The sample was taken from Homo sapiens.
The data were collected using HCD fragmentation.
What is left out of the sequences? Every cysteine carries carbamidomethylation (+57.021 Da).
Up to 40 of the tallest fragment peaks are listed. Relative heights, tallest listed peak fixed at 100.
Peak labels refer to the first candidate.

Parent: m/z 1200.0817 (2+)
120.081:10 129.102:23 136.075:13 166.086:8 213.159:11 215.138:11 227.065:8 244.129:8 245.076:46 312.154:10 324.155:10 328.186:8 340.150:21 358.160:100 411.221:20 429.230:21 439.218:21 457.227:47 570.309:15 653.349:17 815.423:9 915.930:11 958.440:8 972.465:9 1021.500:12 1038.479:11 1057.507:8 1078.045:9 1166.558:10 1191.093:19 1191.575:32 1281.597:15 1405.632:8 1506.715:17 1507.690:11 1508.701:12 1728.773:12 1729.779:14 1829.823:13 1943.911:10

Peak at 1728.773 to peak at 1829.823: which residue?
The two peaks differ by 101.050; this matches threonine (T), residue mass 101.048.

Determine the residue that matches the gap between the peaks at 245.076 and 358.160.
With a residue mass of 113.084, leucine or isoleucine (L/I) matches the gap of 113.084.

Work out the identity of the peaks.
mz,ion
120.081,imm. F
136.075,imm. Y
166.086,y1+
213.159,int(LV)
215.138,int(LT)
227.065,b2-H2O+
244.129,int(DK)
245.076,b2+
324.155,y3+
328.186,int(DLV)
340.150,b3-H2O+
358.160,b3+
429.230,a4+
439.218,b4-H2O+
457.227,b4+
570.309,b5+
653.349,b6-H2O+
1021.500,y18++
1038.479,y9+
1078.045,y19++
1166.558,y10+
1191.093,precursor-H2O++
1191.575,precursor-NH3++
1281.597,y11+
1508.701,y13+
1728.773,y15+
1729.779,y15+ isotope
1829.823,y16+

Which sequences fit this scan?
EDLVLTGYQVDKNKDDELTGF [99%]

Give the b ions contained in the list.
b2, b3, b4 and b5.